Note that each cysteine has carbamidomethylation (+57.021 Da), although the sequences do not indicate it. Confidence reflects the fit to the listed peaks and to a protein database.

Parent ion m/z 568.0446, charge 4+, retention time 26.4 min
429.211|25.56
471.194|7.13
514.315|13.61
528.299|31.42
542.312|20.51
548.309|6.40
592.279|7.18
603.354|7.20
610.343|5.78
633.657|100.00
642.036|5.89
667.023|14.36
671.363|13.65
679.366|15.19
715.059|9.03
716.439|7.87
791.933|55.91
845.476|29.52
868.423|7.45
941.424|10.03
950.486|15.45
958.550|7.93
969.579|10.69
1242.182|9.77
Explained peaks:
528.299: y13+++
548.309: y9++
603.354: y5
633.657: y16+++
679.366: y11++
716.439: y6
791.933: y13++
845.476: y7
958.550: y8
Suggested sequence: EAAVSNDPKFDHIELAEKQK - good
Mods: none; Molecular formula: C99H157N27O34; Precursor error: +4.7 ppm; Explained intensity: 60%; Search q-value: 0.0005; Precursor neutral mass: 2268.149 Da; Residues whose order the peaks leave open: E1-V4, S5-D7, P8-K9, F10-D11, A16-K20

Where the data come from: The sample comes from Arabidopsis thaliana. Digestion protease: trypsin. Mass spectrometer: Q Exactive.